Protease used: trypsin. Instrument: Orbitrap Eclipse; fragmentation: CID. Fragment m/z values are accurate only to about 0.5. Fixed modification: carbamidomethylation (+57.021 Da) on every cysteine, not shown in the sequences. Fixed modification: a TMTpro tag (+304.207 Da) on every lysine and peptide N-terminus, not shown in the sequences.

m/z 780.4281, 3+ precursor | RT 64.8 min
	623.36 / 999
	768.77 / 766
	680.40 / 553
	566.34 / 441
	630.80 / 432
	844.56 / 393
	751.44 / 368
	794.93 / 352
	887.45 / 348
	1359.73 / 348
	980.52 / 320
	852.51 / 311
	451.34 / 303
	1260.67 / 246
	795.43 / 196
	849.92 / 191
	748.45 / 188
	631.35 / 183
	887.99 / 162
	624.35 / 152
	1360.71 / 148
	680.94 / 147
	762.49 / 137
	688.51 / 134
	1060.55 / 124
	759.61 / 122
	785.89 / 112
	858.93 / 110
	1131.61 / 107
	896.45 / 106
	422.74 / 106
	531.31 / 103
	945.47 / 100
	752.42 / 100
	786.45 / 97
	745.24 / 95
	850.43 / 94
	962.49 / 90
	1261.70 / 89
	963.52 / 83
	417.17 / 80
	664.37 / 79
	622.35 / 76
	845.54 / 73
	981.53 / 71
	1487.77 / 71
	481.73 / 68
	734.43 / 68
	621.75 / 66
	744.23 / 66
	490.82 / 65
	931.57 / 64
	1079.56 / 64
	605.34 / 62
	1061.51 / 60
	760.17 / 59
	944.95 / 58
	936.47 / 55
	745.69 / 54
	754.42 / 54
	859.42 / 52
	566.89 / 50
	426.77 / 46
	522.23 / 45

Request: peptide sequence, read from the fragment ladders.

Taking the precursor at m/z 780.4281 with its charge of 3+, we get a neutral mass of 2338.262 Da.

y ions read from the C-terminal end; the starting point is water plus a proton (19.018):
y1 451.34: +432.32 = K(+304.21)
y2 566.34: +115.00 = D
y3 623.36: +57.02 = G
y4 751.44: +128.08 = Q
y5 852.51: +101.07 = T
y6 980.52: +128.01 = Q
y7 1079.56: +99.04 = V
Gap from the last y ion to MH+: 1259.71 = a gap, not read here

b ions in order from the N-terminus, measured from a proton (1.007):
b 688.51: +687.50 = a gap, not read here
b 844.56: +156.05 = possibly R, or G + V
b 931.57: +87.01 = S
b 1060.55: +128.98 = E
b 1131.61: +71.06 = A
b 1260.67: +129.06 = E
b 1359.73: +99.06 = V
b 1487.77: +128.04 = Q

These singly charged ions give only part of the sequence: {687.50}{156.05}SEAEVQTQGDK.

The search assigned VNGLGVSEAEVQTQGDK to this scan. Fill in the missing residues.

Gap 687.50 -> [TMTpro]-VNGL (687.424)
Gap 156.05 -> GV (156.090)
Total: 2338.263 Da calculated, 2338.262 Da from the precursor.

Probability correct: 0.99
Peak annotations:
ion	m/z
y3	623.36
b11 2+	680.40
y2	566.34
b10 2+	630.80
b6	844.56
y4	751.44
b13 2+	794.93
b15 2+	887.45
b11	1359.73
y6	980.52
y5	852.51
y1	451.34
b10	1260.67
b14-H2O 2+	849.92
y11 2+	748.45
y3 iso1	624.35
b11 iso1	1360.71
b4	688.51
b8	1060.55
b13-H2O 2+	785.89
b14 2+	858.93
b9	1131.61
b6 2+	422.74
b16 2+	945.47
y4 iso1	752.42
y6-H2O	962.49
b10 iso1	1261.70
b6 iso1	845.54
y6 iso1	981.53
b12	1487.77
y4-NH3	734.43
b10-H2O 2+	621.75
y6 2+	490.82
b7	931.57
y7	1079.56
y5 2+	426.77